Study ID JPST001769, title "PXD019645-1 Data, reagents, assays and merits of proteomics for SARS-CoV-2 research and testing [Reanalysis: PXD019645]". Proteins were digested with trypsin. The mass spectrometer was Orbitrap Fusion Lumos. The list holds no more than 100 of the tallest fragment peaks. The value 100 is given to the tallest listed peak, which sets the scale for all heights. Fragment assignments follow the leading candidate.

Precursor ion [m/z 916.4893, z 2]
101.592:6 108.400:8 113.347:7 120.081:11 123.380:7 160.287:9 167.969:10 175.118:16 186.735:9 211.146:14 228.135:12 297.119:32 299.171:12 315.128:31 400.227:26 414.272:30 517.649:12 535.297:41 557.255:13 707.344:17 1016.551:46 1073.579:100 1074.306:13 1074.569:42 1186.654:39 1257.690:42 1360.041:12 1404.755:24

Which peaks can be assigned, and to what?
175.118 y1 +R | 535.297 y4 +NFV | 707.344 y6 +GD | 1016.551 y9 +PLV | 1073.579 y10 +G | 1186.654 y11 +L | 1257.690 y12 +A | 1404.755 y13 +F | 315.128 b3 +EAN | 297.119 b3-H2O | 211.146 internal PL | 228.135 internal NL | 299.171 internal ANL | 120.081 immonium F

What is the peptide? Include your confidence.
EANLFALGPLVGDNFVR (99%)

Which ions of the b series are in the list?
b3.

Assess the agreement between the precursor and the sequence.
The expected m/z is 916.4887, making the error +0.7 ppm.

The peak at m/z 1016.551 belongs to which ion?
That's y9 at m/z 1016.551, in other words the last 9 residues (PLVGDNFVR), charge 1+.

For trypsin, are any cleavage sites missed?
The peptide contains none.